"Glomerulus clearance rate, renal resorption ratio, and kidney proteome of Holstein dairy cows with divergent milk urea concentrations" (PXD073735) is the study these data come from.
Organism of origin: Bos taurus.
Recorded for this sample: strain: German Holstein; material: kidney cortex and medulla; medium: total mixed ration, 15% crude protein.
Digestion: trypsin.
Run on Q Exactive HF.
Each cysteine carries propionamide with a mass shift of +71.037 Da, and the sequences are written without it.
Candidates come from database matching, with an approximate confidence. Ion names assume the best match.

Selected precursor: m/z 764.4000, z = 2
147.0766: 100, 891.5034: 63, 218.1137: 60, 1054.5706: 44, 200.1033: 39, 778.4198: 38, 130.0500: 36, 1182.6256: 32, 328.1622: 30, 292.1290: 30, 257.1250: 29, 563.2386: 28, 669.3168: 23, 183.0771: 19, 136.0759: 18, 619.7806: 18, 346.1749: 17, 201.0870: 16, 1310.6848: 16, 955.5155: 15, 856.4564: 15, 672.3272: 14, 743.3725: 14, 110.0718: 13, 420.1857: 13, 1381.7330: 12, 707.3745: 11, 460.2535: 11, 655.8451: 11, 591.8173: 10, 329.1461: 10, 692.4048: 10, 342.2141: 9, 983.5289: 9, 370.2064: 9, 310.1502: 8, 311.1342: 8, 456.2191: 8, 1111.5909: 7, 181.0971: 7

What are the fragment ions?
110.0718 imm. H; 130.0500 y1-NH3; 136.0759 imm. Y; 147.0766 y1; 183.0771 b2-NH3; 200.1033 b2; 201.0870 y2-NH3; 218.1137 y2; 257.1250 b3; 292.1290 int YQ; 310.1502 int THA; 328.1622 y3-H2O; 329.1461 y3-NH3; 342.2141 a4; 346.1749 y3; 370.2064 b4; 420.1857 int YQQ; 456.2191 y4-H2O; 591.8173 b11^2; 655.8451 b12^2; 778.4198 b8; 891.5034 b9; 1054.5706 b10; 1182.6256 b11; 1310.6848 b12; 1381.7330 b13

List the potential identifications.
AQGLVTHAIYQQAQ [99%]